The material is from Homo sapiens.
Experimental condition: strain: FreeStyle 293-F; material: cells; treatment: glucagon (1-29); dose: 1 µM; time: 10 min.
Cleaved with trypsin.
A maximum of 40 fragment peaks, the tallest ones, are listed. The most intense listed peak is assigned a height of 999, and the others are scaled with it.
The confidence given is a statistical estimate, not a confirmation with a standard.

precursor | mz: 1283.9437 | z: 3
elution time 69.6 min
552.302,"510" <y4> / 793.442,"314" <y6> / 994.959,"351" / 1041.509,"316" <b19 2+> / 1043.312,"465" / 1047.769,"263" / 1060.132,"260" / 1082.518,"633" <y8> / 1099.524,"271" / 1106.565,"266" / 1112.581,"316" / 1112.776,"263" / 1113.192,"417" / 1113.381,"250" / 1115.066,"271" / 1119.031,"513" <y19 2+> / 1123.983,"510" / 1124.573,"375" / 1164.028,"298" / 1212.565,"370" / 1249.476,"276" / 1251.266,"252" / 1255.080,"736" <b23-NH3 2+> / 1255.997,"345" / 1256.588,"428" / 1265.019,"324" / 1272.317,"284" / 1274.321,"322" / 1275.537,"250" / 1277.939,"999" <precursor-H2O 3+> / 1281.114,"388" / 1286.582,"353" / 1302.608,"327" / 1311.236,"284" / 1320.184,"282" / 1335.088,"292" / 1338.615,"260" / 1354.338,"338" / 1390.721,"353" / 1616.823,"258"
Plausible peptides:
1. [+57.0215]-LITGC[+57.0215]YNILANHADPNSGLDESILEEC[+57.0215]LQYLEK (35%)
2. other (65%)